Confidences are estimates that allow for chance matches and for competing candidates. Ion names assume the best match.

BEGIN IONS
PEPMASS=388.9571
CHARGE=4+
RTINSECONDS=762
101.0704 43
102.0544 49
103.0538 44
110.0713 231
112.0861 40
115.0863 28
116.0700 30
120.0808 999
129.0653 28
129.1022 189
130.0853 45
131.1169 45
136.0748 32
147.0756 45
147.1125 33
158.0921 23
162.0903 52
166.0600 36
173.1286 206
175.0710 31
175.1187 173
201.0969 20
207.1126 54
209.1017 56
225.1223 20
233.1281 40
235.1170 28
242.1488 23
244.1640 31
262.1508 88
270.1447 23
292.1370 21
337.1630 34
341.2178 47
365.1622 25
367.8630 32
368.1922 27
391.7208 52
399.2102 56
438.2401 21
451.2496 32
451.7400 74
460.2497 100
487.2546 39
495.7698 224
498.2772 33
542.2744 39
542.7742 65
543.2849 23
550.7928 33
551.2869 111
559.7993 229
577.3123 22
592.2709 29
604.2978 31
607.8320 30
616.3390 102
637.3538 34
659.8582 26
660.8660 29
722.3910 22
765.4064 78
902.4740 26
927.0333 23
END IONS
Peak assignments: Q immonium 101.0704, H immonium 110.0713, R-NH3 immonium 112.0861, F immonium 120.0808, SS-CO internal 147.0756, y1-NH3 158.0921, SS internal 175.0710, y1 175.1187, a2 207.1126, AH internal 209.1017, LQ internal 242.1488, y2 262.1508, QAH internal 337.1630, y6²⁺ 391.7208, y3 399.2102, y7-H2O²⁺ 451.2496, y7-NH3²⁺ 451.7400, y7²⁺ 460.2497, y8-NH3²⁺ 487.2546, y8²⁺ 495.7698, y4 498.2772, y9-H2O²⁺ 550.7928, y9-NH3²⁺ 551.2869, y9²⁺ 559.7993, y10-NH3²⁺ 607.8320, y10²⁺ 616.3390, y5-NH3 637.3538, y11²⁺ 659.8582, y6-NH3 765.4064, y7-NH3 902.4740
Possible sequences:
1. FSSLQAHQRVHSR - high, 99%
Precursor error: -1.6 ppm | Intensity explained: 68% | Bonds covered: 10 of 12 | Observed mass: 1551.799 Da | Order not shown by the fragments: F1-S2, Q8-R9

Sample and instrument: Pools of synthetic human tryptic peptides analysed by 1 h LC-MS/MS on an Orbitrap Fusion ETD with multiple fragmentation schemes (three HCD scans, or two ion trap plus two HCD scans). Experimental condition: run type: standard. Fragmentation mode: HCD. The sample consists of synthetic peptides.